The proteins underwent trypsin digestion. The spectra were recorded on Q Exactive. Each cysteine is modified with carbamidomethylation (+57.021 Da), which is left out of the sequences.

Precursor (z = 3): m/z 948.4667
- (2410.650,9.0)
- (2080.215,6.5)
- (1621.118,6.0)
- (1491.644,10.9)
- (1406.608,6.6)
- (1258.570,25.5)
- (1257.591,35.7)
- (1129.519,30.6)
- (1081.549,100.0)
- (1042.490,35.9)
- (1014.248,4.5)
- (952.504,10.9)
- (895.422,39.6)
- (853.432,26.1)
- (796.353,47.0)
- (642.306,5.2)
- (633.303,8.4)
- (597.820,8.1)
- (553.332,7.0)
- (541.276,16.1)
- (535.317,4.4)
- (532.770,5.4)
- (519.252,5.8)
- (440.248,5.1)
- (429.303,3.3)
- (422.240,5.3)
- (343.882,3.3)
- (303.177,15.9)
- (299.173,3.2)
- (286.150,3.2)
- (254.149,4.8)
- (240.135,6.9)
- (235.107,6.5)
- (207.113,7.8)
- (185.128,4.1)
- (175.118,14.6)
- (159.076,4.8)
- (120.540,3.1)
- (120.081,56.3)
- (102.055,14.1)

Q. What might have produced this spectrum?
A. IPAASIGQDVELASSFGASFVYNSEQR
Posterior probability: 0.98

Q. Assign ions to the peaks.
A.
102.06: E immonium
120.08: F immonium
159.08: int(AS)
175.12: y1+
185.13: int(LA)
207.11: int(SF-CO)
235.11: int(SF)
240.14: int(PAA)
286.15: y2-NH3+
303.18: y2+
422.24: b5-H2O+
440.25: b5+
519.25: y4+
535.32: b6-H2O+
553.33: b6+
796.35: y6+
853.43: b9+
895.42: y7+
952.50: b10+
1042.49: y8+
1081.55: b11+
1129.52: y9+
1257.59: y11+

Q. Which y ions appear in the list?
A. y1, y2, y4, y6, y7, y8, y9 and y11.

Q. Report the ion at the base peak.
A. The peak at m/z 1081.549 belongs to b11+, i.e. the first 11 residues (IPAASIGQDVE), charge 1+.